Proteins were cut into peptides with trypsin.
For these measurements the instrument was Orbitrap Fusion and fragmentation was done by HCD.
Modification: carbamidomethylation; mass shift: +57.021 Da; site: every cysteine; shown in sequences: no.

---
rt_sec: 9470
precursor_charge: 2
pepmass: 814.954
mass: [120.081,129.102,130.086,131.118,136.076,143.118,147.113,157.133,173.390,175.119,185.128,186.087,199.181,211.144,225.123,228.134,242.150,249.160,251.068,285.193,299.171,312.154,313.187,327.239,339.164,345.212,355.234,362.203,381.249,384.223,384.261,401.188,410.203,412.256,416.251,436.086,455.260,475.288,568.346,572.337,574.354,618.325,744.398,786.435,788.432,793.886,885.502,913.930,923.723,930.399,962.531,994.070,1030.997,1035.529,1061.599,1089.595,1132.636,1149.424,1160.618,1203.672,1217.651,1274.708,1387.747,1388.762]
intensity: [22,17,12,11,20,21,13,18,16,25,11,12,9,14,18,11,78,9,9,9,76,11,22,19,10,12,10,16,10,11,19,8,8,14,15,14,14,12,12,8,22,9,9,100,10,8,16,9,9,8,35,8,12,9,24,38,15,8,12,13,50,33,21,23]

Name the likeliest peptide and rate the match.
IQGIGAGFVPDVLNTK (confidence 99%)

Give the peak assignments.
147.113 [y1], 362.203 [y3], 475.288 [y4], 574.354 [y5], 786.435 [y7], 885.502 [y8], 1089.595 [y10], 1217.651 [y12], 1387.747 [y14], 242.150 [b2], 299.171 [b3], 412.256 [b4], 744.398 [b8], 129.102 [y1-H2O], 130.086 [y1-NH3], 225.123 [b2-NH3], 384.261 [a4], 186.087 [internal-QG], 228.134 [internal-LN], 312.154 [internal-VPD], 120.081 [Imm-F], 1388.762 [y14 M+1]

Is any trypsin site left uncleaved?
No missed sites.